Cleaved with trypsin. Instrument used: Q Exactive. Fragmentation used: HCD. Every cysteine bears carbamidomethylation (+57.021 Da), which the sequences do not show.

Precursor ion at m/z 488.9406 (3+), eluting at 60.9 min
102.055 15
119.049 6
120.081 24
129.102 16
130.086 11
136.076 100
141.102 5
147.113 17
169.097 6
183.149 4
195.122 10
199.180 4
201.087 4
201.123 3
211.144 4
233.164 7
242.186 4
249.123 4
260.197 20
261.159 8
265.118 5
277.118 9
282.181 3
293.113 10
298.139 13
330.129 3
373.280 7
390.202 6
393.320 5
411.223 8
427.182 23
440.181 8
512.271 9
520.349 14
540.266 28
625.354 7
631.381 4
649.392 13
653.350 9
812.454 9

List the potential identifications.
IPAEEIYEFLLK
Match confidence: very high, 99%

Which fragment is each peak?
m/z 102.055: imm. E
m/z 120.081: imm. F
m/z 129.102: y1-H2O
m/z 130.086: y1-NH3
m/z 136.076: imm. Y
m/z 141.102: internal PA-CO
m/z 147.113: y1
m/z 169.097: internal PA
m/z 183.149: a2
m/z 201.087: internal AE
m/z 211.144: b2
m/z 233.164: internal FL-CO
m/z 242.186: y2-H2O
m/z 249.123: internal EF-CO
m/z 260.197: y2
m/z 261.159: internal FL
m/z 265.118: internal YE-CO
m/z 277.118: internal EF
m/z 282.181: b3
m/z 293.113: internal YE
m/z 298.139: internal PAE
m/z 330.129: internal AEE
m/z 373.280: y3
m/z 390.202: internal EFL
m/z 411.223: b4
m/z 427.182: internal PAEE
m/z 440.181: internal YEF
m/z 512.271: a5
m/z 520.349: y4
m/z 540.266: b5
m/z 625.354: a6
m/z 631.381: y5-H2O
m/z 649.392: y5
m/z 653.350: b6
m/z 812.454: y6

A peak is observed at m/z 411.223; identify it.
It is b4 at m/z 411.223: the first 4 residues (IPAE), charge 1+.

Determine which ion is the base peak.
m/z 136.076 is assigned as imm. Y, that is, the immonium ion of tyrosine.

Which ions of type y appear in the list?
y1, y2, y3, y4, y5 and y6.

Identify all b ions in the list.
b2, b3, b4, b5 and b6.